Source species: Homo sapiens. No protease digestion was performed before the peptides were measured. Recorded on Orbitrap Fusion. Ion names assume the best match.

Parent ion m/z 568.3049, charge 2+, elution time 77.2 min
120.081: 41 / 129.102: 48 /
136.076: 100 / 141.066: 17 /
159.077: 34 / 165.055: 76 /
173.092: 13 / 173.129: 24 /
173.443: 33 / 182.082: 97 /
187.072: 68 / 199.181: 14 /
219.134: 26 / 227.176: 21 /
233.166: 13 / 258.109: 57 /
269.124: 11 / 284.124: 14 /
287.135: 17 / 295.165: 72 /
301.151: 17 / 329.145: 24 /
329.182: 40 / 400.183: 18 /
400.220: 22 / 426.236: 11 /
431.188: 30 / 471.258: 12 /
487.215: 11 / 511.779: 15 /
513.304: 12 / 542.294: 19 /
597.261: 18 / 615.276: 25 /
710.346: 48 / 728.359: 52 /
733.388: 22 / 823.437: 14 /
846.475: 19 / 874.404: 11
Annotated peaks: 182.082 is y1, 295.165 is y2, 187.072 is b2, 258.109 is b3, 329.145 is b4, 400.183 is b5, 487.215 is b6, 615.276 is b7, 728.359 is b8, 597.261 is b7-H2O, 710.346 is b8-H2O, 823.437 is b9-H2O, 159.077 is a2, 301.151 is a4, 199.181 is internal LI-CO, 227.176 is internal LI, 269.124 is internal ASQ-H2O, 287.135 is internal ASQ, 329.182 is internal SQL, 400.220 is internal ASQL, 136.076 is imm(Y)
Peptide matches:
- GEAAASQLILY: 0.99
Theoretical neutral mass: 1134.5921 Da
Explained intensity: 63%
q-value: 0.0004
Protein match: ATP synthase mitochondrial F1 complex assembly factor 1 (ATPAF1, Q5TC12)
Precursor neutral mass: 1134.595 Da
Order not fixed by the main ion series: G1-E2